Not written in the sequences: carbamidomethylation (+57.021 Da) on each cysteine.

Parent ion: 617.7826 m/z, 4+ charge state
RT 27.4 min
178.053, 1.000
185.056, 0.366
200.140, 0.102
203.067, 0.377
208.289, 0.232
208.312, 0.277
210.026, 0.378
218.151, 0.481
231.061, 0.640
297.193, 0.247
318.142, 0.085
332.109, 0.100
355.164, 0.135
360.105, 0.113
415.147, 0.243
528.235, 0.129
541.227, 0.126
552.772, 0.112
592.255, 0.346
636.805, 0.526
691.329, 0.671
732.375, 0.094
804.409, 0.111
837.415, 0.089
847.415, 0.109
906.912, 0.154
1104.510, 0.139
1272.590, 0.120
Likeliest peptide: DDEPAKPAEGDAPAADADAEKADAK, probability 0.90
Mods: none; Share of listed intensity explained: 46%; Bonds covered: 8 of 24; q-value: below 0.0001; Protein match: Polyribonucleotide nucleotidyltransferase (pnp, A0A9R0UBP2); Protein positions: 729-753; Measured neutral mass: 2467.101 Da
Explained peaks: 231.061 is b_2+, 636.805 is y_13++, 218.151 is y_2+, 203.067 is a_2+, 297.193 is PAK internal, 906.912 is y_19++, 1104.510 is y_11+, 541.227 is PAEGDA internal, 1272.590 is y_13+, 360.105 is b_3+, 552.772 is y_11++, 847.415 is y_8+, 200.140 is y_2-H2O+, 332.109 is a_3+, 732.375 is y_7+

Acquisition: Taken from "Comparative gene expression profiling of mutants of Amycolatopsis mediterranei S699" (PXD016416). Taxonomy: Amycolatopsis mediterranei S699. Sample conditions: material: cells. Digest: trypsin. The instrument in this experiment was Q Exactive.